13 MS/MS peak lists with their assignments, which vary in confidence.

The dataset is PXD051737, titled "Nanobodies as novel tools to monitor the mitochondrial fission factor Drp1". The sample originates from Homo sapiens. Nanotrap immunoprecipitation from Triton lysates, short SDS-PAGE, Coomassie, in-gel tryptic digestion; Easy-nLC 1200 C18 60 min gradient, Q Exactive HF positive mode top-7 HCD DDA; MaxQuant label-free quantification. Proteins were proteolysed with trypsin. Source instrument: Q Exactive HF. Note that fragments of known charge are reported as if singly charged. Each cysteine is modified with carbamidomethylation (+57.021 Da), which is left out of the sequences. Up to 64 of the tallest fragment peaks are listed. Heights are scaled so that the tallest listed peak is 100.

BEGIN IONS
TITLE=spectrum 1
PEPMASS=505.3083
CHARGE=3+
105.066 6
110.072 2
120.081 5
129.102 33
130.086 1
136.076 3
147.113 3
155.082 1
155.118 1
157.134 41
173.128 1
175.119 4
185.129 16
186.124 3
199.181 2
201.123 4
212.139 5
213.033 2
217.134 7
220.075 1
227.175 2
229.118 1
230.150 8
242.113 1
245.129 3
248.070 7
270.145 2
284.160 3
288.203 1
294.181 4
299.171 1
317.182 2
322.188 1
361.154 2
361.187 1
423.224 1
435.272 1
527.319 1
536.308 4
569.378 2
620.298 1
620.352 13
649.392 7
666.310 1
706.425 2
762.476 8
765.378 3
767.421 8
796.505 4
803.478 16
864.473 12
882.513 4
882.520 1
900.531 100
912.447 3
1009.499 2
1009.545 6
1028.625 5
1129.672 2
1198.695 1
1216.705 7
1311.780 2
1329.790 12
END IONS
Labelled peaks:
* 120.081 = imm F
* 155.082 = internal PG
* 157.134 = a2
* 173.128 = internal LS-CO
* 175.119 = y1
* 185.129 = b2
* 199.181 = internal IL-CO
* 201.123 = internal LS
* 212.139 = internal TK-H2O
* 227.175 = internal IL
* 230.150 = internal TK
* 288.203 = y2
* 299.171 = internal STK-H2O
* 317.182 = internal STK
* 706.425 = y6
* 803.478 = y7
* 882.520 = y8-H2O
* 900.531 = y8
* 1028.625 = y9
* 1129.672 = y10
* 1198.695 = y11-H2O
* 1216.705 = y11
* 1311.780 = y12-H2O
* 1329.790 = y12
Likeliest peptide: AILSTKPPGTFLLR
Estimated confidence: 99%

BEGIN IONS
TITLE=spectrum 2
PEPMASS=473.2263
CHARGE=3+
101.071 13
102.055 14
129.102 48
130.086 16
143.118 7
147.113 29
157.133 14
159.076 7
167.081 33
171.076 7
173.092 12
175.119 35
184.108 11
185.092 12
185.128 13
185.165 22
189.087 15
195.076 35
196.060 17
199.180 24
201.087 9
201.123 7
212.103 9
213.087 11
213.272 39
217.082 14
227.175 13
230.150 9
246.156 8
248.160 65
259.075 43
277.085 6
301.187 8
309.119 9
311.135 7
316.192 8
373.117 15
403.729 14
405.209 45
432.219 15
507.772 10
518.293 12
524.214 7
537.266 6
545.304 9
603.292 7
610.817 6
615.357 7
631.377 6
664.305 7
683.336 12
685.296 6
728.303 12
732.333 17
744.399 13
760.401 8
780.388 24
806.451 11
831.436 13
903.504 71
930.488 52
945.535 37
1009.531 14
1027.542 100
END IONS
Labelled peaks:
* 102.055 = a1
* 129.102 = y1-H2O
* 130.086 = y1-NH3
* 147.113 = y1
* 173.092 = y3-H2O²⁺
* 213.087 = b2-CH4SO
* 230.150 = y2-H2O
* 248.160 = y2
* 259.075 = b2-H2O
* 277.085 = b2
* 373.117 = b3-H2O
* 537.266 = internal PPDNI
* 683.336 = internal PDNIKD
* 930.488 = y8
* 1009.531 = y9-H2O
* 1027.542 = y9
Likeliest peptide: EM[+15.9949]NPPDNIKDTK
Estimated confidence: 90%

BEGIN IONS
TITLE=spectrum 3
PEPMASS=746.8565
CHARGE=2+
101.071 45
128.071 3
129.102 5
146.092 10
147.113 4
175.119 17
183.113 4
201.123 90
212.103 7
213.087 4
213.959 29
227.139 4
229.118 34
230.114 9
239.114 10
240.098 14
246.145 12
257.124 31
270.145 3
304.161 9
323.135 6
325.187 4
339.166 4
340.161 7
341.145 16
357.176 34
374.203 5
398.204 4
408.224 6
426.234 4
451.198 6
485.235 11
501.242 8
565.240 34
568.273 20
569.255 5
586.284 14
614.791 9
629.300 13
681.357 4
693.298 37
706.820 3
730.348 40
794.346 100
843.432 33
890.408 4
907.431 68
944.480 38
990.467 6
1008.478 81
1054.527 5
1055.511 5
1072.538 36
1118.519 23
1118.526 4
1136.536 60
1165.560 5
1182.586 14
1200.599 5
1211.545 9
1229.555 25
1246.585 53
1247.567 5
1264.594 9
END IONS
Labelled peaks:
* 101.071 = imm Q
* 175.119 = y1
* 201.123 = a2
* 212.103 = internal QT-H2O
* 229.118 = b2
* 230.114 = internal QT
* 257.124 = internal QQ
* 304.161 = y2
* 339.166 = b3-H2O
* 357.176 = b3
* 451.198 = y3
* 485.235 = b4
* 501.242 = y4-CH4SO
* 565.240 = y4
* 568.273 = b5-H2O
* 569.255 = b5-NH3
* 586.284 = b5
* 629.300 = y5-CH4SO
* 681.357 = b6-H2O
* 693.298 = y5
* 730.348 = y6-CH4SO
* 794.346 = y6
* 843.432 = y7-CH4SO
* 890.408 = y7-NH3
* 907.431 = y7
* 944.480 = y8-CH4SO
* 990.467 = y8-H2O
* 1008.478 = y8
* 1072.538 = y9-CH4SO
* 1118.526 = y9-H2O
* 1136.536 = y9
* 1200.599 = y10-CH4SO
* 1246.585 = y10-H2O
* 1247.567 = y10-NH3
* 1264.594 = y10
Likeliest peptide: DIQQTLTQNM[+15.9949]ER
Estimated confidence: 99%

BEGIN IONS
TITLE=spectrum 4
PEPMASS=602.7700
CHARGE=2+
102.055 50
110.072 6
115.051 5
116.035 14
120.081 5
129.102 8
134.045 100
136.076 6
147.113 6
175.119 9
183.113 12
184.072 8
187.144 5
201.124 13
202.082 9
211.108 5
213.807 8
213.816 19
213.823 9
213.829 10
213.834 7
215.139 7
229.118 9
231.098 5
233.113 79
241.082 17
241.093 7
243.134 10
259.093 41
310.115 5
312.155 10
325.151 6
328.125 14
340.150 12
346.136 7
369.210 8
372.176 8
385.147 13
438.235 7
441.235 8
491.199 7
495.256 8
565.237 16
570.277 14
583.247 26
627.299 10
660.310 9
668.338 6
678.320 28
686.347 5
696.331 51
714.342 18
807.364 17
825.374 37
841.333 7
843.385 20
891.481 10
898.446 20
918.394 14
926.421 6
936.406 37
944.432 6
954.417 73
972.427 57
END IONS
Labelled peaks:
* 102.055 = imm E
* 115.051 = b2
* 116.035 = y1-H2O
* 134.045 = y1
* 184.072 = b3-H2O
* 187.144 = internal TI-CO
* 201.124 = internal EV-CO
* 202.082 = b3
* 211.108 = internal EV-H2O
* 215.139 = internal TI
* 229.118 = internal EV
* 231.098 = internal EE-CO
* 233.113 = y2
* 241.082 = internal EE-H2O
* 241.093 = b4-H2O
* 243.134 = internal IE
* 259.093 = internal EE
* 328.125 = b5-H2O
* 346.136 = b5
* 372.176 = internal IEE
* 385.147 = b6-H2O
* 441.235 = internal PTIE
* 491.199 = y4
* 570.277 = internal PTIEE
* 583.247 = b8-H2O
* 686.347 = a9
* 696.331 = b9-H2O
* 714.342 = b9
* 825.374 = b10-H2O
* 843.385 = b10
* 944.432 = a11
* 954.417 = b11-H2O
* 972.427 = b11
Likeliest peptide: GGSGSGPTIEEVD
Estimated confidence: 99%

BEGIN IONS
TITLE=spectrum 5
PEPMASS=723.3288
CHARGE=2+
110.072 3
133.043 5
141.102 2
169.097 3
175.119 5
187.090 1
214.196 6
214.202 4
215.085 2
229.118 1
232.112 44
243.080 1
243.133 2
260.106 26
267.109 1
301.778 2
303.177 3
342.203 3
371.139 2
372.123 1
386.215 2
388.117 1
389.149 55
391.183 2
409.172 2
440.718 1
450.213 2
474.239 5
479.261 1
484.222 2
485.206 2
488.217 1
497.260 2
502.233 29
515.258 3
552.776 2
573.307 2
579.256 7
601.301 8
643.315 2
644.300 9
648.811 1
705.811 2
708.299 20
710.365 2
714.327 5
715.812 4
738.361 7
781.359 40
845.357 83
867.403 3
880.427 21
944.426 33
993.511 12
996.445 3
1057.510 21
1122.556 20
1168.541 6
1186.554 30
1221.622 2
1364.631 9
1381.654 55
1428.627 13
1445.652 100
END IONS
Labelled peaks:
* 110.072 = imm H
* 133.043 = a1
* 175.119 = y1
* 229.118 = internal VE
* 232.112 = a2
* 243.133 = internal EL
* 260.106 = b2
* 267.109 = internal HE
* 303.177 = y2
* 342.203 = internal VEL
* 371.139 = b3-H2O
* 386.215 = y3-CH4SO
* 389.149 = b3
* 450.213 = y3
* 474.239 = a4
* 479.261 = internal ELVH
* 484.222 = b4-H2O
* 502.233 = b4
* 515.258 = y4-CH4SO
* 573.307 = a5
* 579.256 = y4
* 601.301 = b5
* 643.315 = y10²⁺
* 644.300 = y5-CH4SO
* 708.299 = y5
* 710.365 = a6
* 714.327 = precursor-H2O²⁺
* 738.361 = b6
* 781.359 = y6-CH4SO
* 845.357 = y6
* 867.403 = b7
* 880.427 = y7-CH4SO
* 944.426 = y7
* 993.511 = y8-CH4SO
* 996.445 = b8
* 1057.510 = y8
* 1122.556 = y9-CH4SO
* 1168.541 = y9-H2O
* 1186.554 = y9
* 1221.622 = y10-CH4SO
* 1445.652 = precursor
Likeliest peptide: CVELVHEEM[+15.9949]QR
Estimated confidence: 99%

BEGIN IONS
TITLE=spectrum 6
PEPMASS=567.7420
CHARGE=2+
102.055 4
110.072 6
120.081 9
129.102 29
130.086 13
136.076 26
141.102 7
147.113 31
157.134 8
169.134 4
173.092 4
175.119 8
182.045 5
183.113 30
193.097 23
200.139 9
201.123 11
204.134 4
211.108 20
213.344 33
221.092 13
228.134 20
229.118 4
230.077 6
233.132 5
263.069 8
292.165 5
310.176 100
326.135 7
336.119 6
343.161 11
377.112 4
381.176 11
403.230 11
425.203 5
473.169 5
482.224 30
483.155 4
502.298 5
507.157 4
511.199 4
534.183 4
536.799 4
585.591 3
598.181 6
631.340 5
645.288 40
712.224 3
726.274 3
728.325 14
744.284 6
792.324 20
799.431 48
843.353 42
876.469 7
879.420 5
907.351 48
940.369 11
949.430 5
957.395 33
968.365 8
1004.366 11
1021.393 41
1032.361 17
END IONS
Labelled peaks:
* 129.102 = y1-H2O
* 130.086 = y1-NH3
* 136.076 = imm Y
* 147.113 = y1
* 193.097 = internal YG-CO
* 200.139 = a2
* 211.108 = b2-NH3
* 221.092 = internal YG
* 228.134 = b2
* 230.077 = internal ND
* 263.069 = internal DM[+15.9949]
* 292.165 = y2-H2O
* 310.176 = y2
* 326.135 = b3-NH3
* 336.119 = internal YGD
* 343.161 = b3
* 377.112 = internal NDM[+15.9949]
* 425.203 = y3
* 473.169 = b4-NH3
* 482.224 = y4
* 483.155 = internal DM[+15.9949]YG
* 511.199 = y8²⁺
* 645.288 = y5
* 728.325 = y6-CH4SO
* 792.324 = y6
* 843.353 = y7-CH4SO
* 907.351 = y7
* 957.395 = y8-CH4SO
* 1004.366 = y8-NH3
* 1021.393 = y8
Likeliest peptide: LNDM[+15.9949]YGDYK
Estimated confidence: 99%

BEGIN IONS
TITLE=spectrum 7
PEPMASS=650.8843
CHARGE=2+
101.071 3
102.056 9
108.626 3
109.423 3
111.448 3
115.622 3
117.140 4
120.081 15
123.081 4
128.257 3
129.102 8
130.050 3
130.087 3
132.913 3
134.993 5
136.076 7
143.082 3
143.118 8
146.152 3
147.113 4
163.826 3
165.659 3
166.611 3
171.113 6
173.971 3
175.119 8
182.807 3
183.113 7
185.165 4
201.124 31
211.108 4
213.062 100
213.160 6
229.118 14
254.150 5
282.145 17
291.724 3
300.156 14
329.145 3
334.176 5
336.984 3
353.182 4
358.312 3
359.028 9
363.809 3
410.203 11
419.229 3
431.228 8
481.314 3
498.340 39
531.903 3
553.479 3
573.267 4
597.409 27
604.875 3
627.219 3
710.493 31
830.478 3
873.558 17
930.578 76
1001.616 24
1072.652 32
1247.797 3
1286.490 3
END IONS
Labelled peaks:
* 102.056 = a1
* 136.076 = imm Y
* 143.082 = internal AA
* 143.118 = internal VA-CO
* 171.113 = internal VA
* 175.119 = y1
* 185.165 = internal LV-CO
* 201.124 = a2
* 211.108 = b2-H2O
* 213.160 = internal LV
* 229.118 = b2
* 282.145 = b3-H2O
* 300.156 = b3
* 334.176 = internal GYL
* 353.182 = b4-H2O
* 410.203 = b5-H2O
* 481.314 = y4-NH3
* 498.340 = y4
* 573.267 = b6-H2O
* 597.409 = y5
* 710.493 = y6
* 873.558 = y7
* 930.578 = y8
* 1001.616 = y9
* 1072.652 = y10
Likeliest peptide: EVAAGYLVPLLR
Estimated confidence: 99%

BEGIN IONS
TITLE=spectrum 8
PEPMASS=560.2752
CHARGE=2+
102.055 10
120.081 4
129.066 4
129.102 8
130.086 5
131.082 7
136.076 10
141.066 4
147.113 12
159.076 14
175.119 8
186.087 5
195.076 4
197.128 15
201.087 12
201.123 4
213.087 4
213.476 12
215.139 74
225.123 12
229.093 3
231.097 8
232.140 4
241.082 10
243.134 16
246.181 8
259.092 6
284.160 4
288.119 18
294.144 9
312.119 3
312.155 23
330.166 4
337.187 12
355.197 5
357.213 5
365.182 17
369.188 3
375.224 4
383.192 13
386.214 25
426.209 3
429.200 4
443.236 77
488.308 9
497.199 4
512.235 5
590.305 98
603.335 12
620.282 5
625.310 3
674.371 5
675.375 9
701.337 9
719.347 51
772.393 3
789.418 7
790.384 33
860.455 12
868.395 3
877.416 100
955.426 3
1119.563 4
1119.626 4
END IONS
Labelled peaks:
* 102.055 = a1
* 120.081 = imm F
* 131.082 = internal SA-CO
* 141.066 = internal SA-H2O
* 159.076 = internal SA
* 175.119 = y1
* 201.087 = internal AE
* 201.123 = internal LS
* 215.139 = a2
* 225.123 = b2-H2O
* 232.140 = y2
* 243.134 = b2
* 288.119 = internal SAE
* 312.155 = b3-H2O
* 330.166 = b3
* 369.188 = y4-NH3
* 383.192 = b4-H2O
* 386.214 = y4
* 426.209 = y5-NH3
* 443.236 = y5
* 512.235 = b5-H2O
* 590.305 = y6
* 701.337 = y7-H2O
* 719.347 = y7
* 790.384 = y8
* 877.416 = y9
Likeliest peptide: ELSAEFGPGGR
Estimated confidence: 99%

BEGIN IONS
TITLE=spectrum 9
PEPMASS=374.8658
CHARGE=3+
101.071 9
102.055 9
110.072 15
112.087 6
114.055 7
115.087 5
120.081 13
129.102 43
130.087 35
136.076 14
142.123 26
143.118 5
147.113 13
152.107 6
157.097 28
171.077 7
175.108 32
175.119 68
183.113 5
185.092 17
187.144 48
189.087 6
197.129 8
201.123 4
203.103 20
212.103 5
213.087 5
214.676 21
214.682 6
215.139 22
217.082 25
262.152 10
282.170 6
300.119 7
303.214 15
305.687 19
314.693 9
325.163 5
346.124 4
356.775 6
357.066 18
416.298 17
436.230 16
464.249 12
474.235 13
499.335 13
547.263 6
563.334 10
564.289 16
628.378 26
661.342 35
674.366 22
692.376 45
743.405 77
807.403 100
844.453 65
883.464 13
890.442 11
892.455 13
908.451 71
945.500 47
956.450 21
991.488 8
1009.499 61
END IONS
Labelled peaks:
* 102.055 = imm E
* 112.087 = imm R-NH3
* 175.119 = y1
* 187.144 = a2
* 197.129 = b2-H2O
* 215.139 = b2
* 282.170 = y4²⁺
* 303.214 = y2
* 346.124 = internal TDE
* 416.298 = y3
* 499.335 = y4-CH4SO
* 563.334 = y4
* 628.378 = y5-CH4SO
* 674.366 = y5-H2O
* 692.376 = y5
* 743.405 = y6-CH4SO
* 807.403 = y6
* 844.453 = y7-CH4SO
* 890.442 = y7-H2O
* 908.451 = y7
* 945.500 = y8-CH4SO
* 991.488 = y8-H2O
* 1009.499 = y8
Likeliest peptide: ITTDEM[+15.9949]IKR
Estimated confidence: 99%

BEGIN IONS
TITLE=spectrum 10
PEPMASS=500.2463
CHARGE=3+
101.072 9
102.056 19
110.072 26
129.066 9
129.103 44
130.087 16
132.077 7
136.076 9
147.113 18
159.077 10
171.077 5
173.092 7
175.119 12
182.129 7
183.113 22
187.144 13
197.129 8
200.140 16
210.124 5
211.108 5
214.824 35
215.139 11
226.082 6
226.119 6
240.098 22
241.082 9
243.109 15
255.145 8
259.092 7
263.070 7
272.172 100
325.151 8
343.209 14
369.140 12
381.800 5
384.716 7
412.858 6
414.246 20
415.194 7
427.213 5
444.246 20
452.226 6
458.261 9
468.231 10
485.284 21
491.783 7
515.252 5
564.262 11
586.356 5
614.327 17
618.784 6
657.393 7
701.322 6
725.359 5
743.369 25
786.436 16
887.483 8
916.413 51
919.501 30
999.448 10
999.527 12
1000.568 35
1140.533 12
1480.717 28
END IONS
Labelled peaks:
* 101.072 = a1
* 110.072 = imm H
* 129.103 = y1-H2O
* 130.087 = y1-NH3
* 147.113 = y1
* 200.140 = a2
* 210.124 = b2-H2O
* 211.108 = b2-NH3
* 325.151 = b3-NH3
* 415.194 = y8²⁺
* 452.226 = b4-H2O
* 515.252 = y10²⁺
* 564.262 = y5
* 701.322 = y6
* 916.413 = y9
* 1140.533 = y11-NH3
Likeliest peptide: QVNQISGAHNTSDK
Estimated confidence: 90%

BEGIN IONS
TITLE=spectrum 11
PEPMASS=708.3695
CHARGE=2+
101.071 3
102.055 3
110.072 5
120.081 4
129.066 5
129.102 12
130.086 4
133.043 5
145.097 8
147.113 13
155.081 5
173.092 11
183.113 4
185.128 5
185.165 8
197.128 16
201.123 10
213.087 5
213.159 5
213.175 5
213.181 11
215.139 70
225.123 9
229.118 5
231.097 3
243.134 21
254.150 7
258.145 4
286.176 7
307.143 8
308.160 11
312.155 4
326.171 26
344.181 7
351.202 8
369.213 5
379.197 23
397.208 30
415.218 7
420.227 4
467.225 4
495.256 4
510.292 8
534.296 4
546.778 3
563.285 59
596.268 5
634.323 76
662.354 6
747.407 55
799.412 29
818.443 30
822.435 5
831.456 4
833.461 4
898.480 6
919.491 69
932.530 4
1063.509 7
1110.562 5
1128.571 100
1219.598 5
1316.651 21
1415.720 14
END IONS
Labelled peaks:
* 129.102 = y1-H2O
* 130.086 = y1-NH3
* 147.113 = y1
* 197.128 = b2
* 1063.509 = y10
* 1316.651 = y12
Likeliest peptide: VPRDMDDAKALGK
Estimated confidence: 70%
Not ruled out: VPGVTDCVAEIQK (prob. 10%)
More than one sequence is compatible with the scan.

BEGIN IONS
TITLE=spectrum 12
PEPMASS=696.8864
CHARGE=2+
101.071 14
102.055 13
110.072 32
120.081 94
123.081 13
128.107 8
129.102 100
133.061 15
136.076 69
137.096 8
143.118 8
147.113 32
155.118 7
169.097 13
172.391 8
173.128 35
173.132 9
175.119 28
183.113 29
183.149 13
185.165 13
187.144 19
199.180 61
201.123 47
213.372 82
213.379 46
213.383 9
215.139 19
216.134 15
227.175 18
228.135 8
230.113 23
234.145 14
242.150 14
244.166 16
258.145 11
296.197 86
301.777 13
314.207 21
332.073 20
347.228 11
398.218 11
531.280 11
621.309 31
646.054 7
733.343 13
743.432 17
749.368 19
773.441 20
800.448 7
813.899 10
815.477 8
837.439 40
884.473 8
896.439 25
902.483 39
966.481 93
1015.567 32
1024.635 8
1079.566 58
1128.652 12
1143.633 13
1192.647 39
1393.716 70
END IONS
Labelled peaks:
* 102.055 = imm E
* 129.102 = y1-H2O
* 147.113 = y1
* 173.128 = a2
* 183.113 = b2-H2O
* 201.123 = b2
* 216.134 = y2-H2O
* 234.145 = y2
* 296.197 = b3-H2O
* 314.207 = b3
* 347.228 = y3
* 531.280 = y9-H2O²⁺
* 773.441 = y7-CH4SO
* 837.439 = y7
* 902.483 = y8-CH4SO
* 966.481 = y8
* 1015.567 = y9-CH4SO
* 1079.566 = y9
* 1128.652 = y10-CH4SO
* 1192.647 = y10
Likeliest peptide: VTLLETEM[+15.9949]LLSK
Estimated confidence: 99%

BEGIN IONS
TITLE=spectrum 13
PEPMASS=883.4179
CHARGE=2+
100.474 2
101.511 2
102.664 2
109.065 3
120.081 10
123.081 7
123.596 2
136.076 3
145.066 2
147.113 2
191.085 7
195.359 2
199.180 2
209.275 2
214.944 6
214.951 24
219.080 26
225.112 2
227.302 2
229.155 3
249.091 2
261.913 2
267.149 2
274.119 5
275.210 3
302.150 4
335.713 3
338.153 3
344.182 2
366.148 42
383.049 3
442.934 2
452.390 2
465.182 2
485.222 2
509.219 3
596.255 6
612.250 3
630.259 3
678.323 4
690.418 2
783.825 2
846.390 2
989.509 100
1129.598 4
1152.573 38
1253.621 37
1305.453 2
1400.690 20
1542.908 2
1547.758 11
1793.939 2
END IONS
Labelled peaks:
* 120.081 = imm F
* 136.076 = imm Y
* 191.085 = a2
* 219.080 = b2
* 302.150 = b3-CH4SO
* 338.153 = a3
* 344.182 = internal LTE
* 366.148 = b3
* 596.255 = b5-H2O
* 678.323 = y5
* 989.509 = y8
* 1152.573 = y9
* 1253.621 = y10
* 1400.690 = y11
* 1547.758 = y12
Likeliest peptide: M[+15.9949]AFFTYPTLTEICR
Estimated confidence: 90%